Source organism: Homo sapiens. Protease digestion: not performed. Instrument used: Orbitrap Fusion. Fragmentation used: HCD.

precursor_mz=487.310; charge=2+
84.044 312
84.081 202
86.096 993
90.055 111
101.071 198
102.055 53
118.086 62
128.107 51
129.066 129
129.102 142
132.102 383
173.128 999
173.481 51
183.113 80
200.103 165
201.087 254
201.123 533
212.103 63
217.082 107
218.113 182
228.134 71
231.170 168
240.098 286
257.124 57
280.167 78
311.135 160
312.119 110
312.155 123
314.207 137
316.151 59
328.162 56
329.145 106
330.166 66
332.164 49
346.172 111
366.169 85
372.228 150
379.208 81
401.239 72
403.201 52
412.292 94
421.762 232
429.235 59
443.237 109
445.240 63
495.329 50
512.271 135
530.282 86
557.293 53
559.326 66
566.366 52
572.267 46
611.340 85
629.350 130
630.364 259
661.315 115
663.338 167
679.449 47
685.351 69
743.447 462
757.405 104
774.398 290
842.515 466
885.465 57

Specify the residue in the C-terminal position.
Leucine or isoleucine, i.e. L/I.

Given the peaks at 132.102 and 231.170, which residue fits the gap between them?
Delta = 99.068; match: valine (V) (residue mass 99.068).

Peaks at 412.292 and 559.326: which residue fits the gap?
That is a gap of 147.034, so it matches methionine (M) with oxidation (residue mass 147.035).

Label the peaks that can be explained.
* 84.08 = immonium K-17
* 86.10 = immonium L/I
* 132.10 = y1
* 231.17 = y2
* 280.17 = b5^2
* 332.16 = int(LAM[Oxidation])
* 372.23 = b7^2
* 403.20 = int(LAM[Oxidation]A)
* 412.29 = b4
* 421.76 = b8^2
* 495.33 = b5-64
* 559.33 = b5
* 566.37 = b6-64
* 630.36 = b6
* 679.45 = b7-64
* 743.45 = b7
* 842.52 = b8

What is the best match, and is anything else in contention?
KVLAM[Oxidation]ALVL
Confidence in the match: confident, 99%

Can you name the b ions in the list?
b4, b5, b6, b7 and b8.

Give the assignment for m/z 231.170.
m/z 231.170 = y2; the last 2 residues (VL), charge 1+.